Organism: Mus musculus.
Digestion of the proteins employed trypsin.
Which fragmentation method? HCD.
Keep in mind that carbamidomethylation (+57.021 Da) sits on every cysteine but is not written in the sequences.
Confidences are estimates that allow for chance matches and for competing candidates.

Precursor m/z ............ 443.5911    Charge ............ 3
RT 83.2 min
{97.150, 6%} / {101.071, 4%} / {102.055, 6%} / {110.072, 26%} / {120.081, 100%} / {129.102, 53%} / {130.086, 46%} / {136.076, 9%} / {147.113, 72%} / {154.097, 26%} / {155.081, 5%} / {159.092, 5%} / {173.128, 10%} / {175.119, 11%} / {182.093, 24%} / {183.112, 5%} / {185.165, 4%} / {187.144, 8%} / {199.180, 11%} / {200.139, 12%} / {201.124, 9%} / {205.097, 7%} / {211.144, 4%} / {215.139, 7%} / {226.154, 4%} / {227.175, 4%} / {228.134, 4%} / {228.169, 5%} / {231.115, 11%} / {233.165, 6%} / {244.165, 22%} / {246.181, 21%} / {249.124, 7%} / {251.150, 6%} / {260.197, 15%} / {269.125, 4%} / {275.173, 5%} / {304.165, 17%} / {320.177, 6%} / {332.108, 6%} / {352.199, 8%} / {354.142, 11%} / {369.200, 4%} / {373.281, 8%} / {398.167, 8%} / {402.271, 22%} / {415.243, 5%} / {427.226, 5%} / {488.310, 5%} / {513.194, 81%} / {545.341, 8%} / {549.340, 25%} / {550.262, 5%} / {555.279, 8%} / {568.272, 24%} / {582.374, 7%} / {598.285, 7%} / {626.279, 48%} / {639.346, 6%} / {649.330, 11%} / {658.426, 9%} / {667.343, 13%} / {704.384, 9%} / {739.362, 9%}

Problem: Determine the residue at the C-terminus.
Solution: K, that is, lysine.

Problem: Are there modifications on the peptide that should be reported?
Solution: No, there is none to report.

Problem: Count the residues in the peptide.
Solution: Number of residues: 12.

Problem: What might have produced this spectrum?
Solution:
1. TIHTDVLFGVVK [99%]

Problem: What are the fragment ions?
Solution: 110.07 = imm H, 120.08 = imm F, 129.10 = y1-H2O, 130.09 = y1-NH3, 147.11 = y1, 173.13 = y3²⁺, 187.14 = a2, 205.10 = int. FG, 215.14 = b2, 228.17 = y2-H2O, 246.18 = y2, 251.15 = int. IH, 275.17 = y5²⁺, 304.17 = int. FGV, 352.20 = b3, 354.14 = int. HTD, 402.27 = y4, 549.34 = y5, 550.26 = b5-H2O, 568.27 = b5, 639.35 = a6, 649.33 = b6-H2O, 667.34 = b6